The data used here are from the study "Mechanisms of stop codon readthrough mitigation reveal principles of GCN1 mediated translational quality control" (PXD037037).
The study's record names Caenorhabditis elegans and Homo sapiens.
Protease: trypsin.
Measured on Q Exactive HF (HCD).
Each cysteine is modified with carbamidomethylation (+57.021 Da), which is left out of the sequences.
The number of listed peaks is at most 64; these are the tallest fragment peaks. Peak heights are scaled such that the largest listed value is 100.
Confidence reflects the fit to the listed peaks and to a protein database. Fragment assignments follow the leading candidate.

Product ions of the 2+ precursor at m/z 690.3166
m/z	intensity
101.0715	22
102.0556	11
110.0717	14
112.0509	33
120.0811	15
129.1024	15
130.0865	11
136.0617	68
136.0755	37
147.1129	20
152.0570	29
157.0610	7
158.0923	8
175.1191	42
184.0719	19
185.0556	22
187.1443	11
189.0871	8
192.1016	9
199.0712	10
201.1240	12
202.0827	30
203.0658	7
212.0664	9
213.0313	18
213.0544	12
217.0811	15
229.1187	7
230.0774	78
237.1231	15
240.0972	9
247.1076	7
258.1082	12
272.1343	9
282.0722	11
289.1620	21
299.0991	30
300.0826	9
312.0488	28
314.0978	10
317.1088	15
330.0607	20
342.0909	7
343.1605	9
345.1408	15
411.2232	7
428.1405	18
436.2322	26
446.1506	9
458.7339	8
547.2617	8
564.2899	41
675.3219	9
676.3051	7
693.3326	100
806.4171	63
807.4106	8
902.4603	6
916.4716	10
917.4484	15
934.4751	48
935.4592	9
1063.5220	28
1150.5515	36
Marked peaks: 175.1191 = y1 | 289.1620 = y2 | 436.2322 = y3 | 564.2899 = y4 | 693.3326 = y5 | 806.4171 = y6 | 934.4751 = y7 | 1063.5220 = y8 | 1150.5515 = y9 | 230.0774 = b2 | 317.1088 = b3 | 446.1506 = b4 | 158.0923 = y1-NH3 | 272.1343 = y2-NH3 | 547.2617 = y4-NH3 | 675.3219 = y5-H2O | 676.3051 = y5-NH3 | 916.4716 = y7-H2O | 917.4484 = y7-NH3 | 458.7339 = y7-H2O^2 | 212.0664 = b2-H2O | 299.0991 = b3-H2O | 300.0826 = b3-NH3 | 428.1405 = b4-H2O | 202.0827 = a2 | 185.0556 = internal DS-H2O | 189.0871 = internal SE-CO | 199.0712 = internal SE-H2O | 203.0658 = internal DS | 217.0811 = internal SE | 240.0972 = internal EQ-H2O | 258.1082 = internal EQ | 345.1408 = internal SEQ | 101.0715 = immonium Q | 102.0556 = immonium E | 120.0811 = immonium F
Ranked matches:
#1 NDSEQIEQFNR (99%)
Modified residues: none | Share of listed intensity explained: 64% | Bonds covered: 9 of 10 | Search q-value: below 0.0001 | Taxon: Caenorhabditis elegans | Precursor neutral mass: 1378.619 Da